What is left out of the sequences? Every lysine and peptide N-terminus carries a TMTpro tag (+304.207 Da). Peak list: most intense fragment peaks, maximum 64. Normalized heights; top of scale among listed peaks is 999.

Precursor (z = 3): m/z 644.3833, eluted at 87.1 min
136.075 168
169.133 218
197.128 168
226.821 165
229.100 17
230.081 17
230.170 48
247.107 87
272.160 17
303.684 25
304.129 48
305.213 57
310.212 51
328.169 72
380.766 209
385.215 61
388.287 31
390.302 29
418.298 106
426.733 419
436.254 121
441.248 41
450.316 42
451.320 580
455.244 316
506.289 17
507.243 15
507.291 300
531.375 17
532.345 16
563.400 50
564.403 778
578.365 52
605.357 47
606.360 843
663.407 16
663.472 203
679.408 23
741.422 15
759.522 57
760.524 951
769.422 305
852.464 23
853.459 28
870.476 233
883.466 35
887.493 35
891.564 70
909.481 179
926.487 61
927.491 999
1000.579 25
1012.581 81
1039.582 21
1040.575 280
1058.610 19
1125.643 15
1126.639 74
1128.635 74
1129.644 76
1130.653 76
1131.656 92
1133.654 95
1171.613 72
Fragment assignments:
y1	451.320
y2	564.403
y3	663.472
y4	760.524
y4^2+	380.766
y5	891.564
b1	436.254
b2	507.291
b3	606.360
b4	769.422
b5	870.476
b6	927.491
b7	1040.575
b8	1171.613
b5-H2O	852.464
b6-H2O	909.481
a3	578.365
a7	1012.581
internal-PV-CO	169.133
internal-PV	197.128
internal-MP	229.100
internal-TGI	272.160
internal-PVL	310.212
internal-MPV	328.169
imm. Y	136.075
tag ion	305.213
ID: MAVYTGIMPVLK, probability 0.99
Molecular formula: C77[13C]14H153N15[15N]4O21S2
Theoretical neutral mass: 1930.1281 Da
Protein's organism: Bdellovibrio bacteriovorus
Precursor neutral mass: 1930.128 Da
Residues whose order the peaks leave open: none

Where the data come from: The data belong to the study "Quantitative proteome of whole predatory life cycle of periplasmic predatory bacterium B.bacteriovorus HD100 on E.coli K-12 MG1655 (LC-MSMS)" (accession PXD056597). The sample was prepared from Bdellovibrio bacteriovorus HD100. Sample details: strain: HD100 and K-12 MG1655; material: cell pellet; genotype: wild type; medium: Ca/HEPES buffer. Digestion was done with trypsin. Mass spectrometer: Orbitrap Fusion Lumos.